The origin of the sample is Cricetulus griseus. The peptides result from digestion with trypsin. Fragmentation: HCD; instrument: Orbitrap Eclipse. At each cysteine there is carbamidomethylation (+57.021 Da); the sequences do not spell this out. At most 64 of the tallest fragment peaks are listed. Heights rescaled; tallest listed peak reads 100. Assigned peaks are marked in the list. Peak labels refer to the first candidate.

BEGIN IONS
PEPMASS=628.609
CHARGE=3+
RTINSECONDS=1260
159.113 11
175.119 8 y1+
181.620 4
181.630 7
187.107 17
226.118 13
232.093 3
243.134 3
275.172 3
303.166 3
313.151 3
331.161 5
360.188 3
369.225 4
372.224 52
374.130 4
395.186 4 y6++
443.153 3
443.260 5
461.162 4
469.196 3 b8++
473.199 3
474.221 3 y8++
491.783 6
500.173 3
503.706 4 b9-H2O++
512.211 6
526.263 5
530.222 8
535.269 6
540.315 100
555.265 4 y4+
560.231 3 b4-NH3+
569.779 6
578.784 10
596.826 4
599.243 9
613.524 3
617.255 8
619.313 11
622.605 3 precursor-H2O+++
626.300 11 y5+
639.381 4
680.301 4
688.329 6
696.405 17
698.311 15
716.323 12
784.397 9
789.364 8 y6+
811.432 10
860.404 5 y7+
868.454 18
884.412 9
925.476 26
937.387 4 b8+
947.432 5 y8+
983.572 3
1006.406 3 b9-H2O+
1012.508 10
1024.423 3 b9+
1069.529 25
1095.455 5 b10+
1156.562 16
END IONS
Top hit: YRPCDSSASAYAENHR [strong]
Mods: only the fixed ones
Formula: C77H114N26O28S
Matched intensity: 13%
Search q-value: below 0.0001
Observed mass: 1882.805 Da
Order taken from the database: Y1-A8, E13-H15